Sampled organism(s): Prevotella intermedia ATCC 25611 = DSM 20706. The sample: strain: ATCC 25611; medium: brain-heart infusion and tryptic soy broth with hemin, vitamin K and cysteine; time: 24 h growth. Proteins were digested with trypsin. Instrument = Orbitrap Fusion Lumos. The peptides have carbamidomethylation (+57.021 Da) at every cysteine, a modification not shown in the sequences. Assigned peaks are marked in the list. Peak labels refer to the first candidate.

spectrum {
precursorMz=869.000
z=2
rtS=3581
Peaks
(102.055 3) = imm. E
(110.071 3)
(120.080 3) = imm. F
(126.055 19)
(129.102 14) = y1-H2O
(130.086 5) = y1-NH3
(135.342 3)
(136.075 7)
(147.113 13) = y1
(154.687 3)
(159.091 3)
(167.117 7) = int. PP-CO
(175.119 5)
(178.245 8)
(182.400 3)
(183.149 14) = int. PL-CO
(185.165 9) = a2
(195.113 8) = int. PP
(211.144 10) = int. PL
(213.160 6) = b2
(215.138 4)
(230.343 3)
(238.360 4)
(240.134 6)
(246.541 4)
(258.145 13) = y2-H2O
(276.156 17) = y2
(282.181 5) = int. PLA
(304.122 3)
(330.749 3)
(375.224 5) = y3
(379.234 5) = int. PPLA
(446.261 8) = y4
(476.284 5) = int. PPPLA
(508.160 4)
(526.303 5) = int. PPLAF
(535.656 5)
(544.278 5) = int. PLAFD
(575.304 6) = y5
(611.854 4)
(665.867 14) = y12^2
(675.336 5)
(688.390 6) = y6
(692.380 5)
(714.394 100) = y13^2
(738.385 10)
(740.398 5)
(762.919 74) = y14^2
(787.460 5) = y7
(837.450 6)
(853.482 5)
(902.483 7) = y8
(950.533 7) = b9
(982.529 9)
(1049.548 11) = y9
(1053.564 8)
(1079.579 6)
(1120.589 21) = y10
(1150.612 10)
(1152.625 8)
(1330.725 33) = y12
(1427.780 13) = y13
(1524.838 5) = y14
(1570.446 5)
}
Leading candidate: LVPPPLAFDVLEAVEK [probable]
PTMs: none; Molecular formula: C83H133N17O23; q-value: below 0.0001; Observed mass: 1735.985 Da